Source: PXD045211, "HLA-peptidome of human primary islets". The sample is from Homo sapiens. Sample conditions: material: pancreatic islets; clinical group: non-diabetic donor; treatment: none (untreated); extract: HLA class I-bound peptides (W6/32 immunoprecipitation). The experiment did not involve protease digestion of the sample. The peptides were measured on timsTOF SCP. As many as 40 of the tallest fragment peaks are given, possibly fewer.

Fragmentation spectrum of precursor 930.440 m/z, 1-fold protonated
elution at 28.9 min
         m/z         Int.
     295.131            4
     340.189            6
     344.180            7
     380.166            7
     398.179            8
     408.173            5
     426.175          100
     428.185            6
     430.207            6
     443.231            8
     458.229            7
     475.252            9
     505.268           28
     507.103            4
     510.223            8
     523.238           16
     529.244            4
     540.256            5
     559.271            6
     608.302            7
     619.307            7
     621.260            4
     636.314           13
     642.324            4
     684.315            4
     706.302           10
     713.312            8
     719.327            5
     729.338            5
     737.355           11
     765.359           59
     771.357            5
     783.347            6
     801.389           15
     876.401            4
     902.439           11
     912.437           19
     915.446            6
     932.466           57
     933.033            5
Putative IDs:
* SSGGHPLEF, 99%
Modified residues: none | Theoretical neutral mass: 929.4243 Da | Explained intensity: 49% | Protein match: UV excision repair protein RAD23 homolog B (RAD23B, P54727) | Location: 270-278 | Taxon: Homo sapiens
Matched peaks:
y(2)	295.131
y(4)	505.268
y(5)	642.324
b(5)	426.175
b(7)	636.314
b(8)	765.359
a(5)	398.179
a(8)	737.355
p-H2O	912.437
internal-PLE	340.189